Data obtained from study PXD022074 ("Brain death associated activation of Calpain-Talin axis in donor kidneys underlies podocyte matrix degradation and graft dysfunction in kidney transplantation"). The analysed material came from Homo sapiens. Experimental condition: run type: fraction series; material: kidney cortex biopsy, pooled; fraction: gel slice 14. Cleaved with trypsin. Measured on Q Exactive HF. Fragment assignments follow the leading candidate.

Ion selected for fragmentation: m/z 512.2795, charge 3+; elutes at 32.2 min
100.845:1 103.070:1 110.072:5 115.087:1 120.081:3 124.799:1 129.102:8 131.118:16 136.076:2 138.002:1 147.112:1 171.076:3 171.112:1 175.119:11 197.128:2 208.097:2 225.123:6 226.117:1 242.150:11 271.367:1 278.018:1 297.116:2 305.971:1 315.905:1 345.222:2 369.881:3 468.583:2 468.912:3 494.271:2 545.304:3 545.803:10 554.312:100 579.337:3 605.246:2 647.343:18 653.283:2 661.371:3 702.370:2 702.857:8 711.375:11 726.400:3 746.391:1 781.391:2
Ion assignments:
| m/z | ion |
|---|---|
| 175.12 | y1 +R |
| 345.22 | y3 +GI |
| 579.34 | y5 +PH |
| 726.40 | y6 +F |
| 554.31 | y9 2+ +PQR |
| 647.34 | y11 2+ +AD |
| 711.38 | y12 2+ +Q |
| 242.15 | b2 +LQ |
| 545.80 | y9-NH3 2+ |
| 702.37 | y12-H2O 2+ |
| 702.86 | y12-NH3 2+ |
| 225.12 | b2-NH3 |
| 171.11 | internal-GI |
| 226.12 | internal-PQ |
| 110.07 | H immonium |
| 120.08 | F immonium |
Possible peptides:
- LQADPQRFPHGIR, very high
Mods: none; Formula: C68H107N23O18; Error: +0.1 ppm; Source protein: Alpha-galactosidase A (GLA, P06280); Position in protein: 106-118